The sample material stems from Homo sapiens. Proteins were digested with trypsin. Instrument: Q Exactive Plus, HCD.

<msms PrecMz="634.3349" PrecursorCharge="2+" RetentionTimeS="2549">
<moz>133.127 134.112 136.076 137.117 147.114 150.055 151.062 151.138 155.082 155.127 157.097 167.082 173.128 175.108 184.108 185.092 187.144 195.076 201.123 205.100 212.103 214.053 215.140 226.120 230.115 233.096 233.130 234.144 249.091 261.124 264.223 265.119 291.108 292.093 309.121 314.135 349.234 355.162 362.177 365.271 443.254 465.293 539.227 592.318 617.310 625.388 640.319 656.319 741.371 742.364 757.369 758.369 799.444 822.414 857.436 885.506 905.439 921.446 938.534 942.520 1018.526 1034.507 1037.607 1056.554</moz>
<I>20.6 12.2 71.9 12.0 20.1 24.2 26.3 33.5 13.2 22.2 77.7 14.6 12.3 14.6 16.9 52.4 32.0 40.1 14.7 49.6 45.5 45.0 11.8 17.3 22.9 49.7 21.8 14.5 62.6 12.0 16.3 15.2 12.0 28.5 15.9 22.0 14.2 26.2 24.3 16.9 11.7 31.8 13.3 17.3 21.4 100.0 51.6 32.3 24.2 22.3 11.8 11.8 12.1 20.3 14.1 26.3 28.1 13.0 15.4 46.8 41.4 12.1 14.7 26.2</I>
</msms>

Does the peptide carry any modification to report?
Yes, it is modified: a SILAC label on K11.

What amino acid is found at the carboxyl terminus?
Lysine (K).

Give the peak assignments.
y1 at 151.138, y2 at 264.223, y3 at 365.271, y5 at 625.388, y7 at 885.506, y7++ at 443.254, y8 at 942.520, y9 at 1056.554, b2 at 212.103, y1-H2O at 133.127, y1-NH3 at 134.112, b2-NH3 at 195.076, b3-NH3 at 309.121, a2 at 184.108, imm Y at 136.076

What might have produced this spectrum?
- NPNGPYPYTLK(+4.03), very strong, 99%

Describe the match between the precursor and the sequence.
The error is +0.5 ppm relative to the theoretical m/z of 634.3346.